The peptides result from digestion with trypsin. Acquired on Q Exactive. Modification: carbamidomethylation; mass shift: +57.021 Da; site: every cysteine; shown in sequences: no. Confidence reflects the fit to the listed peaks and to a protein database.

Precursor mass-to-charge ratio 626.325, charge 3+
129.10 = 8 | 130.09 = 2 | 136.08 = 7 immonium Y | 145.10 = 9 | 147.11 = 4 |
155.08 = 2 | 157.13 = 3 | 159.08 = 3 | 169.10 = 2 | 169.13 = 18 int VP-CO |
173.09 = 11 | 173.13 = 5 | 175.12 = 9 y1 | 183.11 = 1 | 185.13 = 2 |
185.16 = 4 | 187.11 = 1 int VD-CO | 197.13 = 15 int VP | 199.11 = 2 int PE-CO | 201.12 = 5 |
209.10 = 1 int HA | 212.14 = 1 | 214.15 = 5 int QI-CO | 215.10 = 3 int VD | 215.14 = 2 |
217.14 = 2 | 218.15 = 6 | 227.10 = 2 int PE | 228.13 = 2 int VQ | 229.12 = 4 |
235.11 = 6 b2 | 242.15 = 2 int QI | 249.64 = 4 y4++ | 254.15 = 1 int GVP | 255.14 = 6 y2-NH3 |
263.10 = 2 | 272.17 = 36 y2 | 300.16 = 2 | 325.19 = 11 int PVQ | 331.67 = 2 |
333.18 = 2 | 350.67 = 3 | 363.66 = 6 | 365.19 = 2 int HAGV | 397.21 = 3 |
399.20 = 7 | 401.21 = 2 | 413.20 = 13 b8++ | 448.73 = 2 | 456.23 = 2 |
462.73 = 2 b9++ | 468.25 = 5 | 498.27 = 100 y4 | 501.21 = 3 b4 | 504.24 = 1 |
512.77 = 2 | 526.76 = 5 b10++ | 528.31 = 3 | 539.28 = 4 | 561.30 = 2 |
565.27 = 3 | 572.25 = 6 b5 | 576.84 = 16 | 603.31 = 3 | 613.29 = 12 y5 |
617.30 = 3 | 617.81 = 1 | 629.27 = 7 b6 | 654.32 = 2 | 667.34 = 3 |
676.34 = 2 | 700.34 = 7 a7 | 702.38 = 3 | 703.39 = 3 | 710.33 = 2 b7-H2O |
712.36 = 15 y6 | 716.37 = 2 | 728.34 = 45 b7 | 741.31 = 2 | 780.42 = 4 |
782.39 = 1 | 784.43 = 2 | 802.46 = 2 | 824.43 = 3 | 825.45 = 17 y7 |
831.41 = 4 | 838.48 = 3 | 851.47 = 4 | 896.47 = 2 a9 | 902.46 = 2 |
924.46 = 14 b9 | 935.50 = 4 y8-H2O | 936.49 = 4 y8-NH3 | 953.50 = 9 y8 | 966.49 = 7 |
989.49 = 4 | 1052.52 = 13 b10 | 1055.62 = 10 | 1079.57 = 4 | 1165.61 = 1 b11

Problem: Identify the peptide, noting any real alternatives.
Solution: YAEHAGVPVQIVDPEPR
Probability: 99%

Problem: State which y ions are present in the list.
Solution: y1, y2, y4, y5, y6, y7 and y8.

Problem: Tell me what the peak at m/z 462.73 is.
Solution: That's b9++ at m/z 462.73, in other words the first 9 residues (YAEHAGVPV), charge 2+.

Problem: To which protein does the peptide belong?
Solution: Non-ribosomal peptide synthetase (MXAN_4296, Q1D4F2), residues 130 to 146.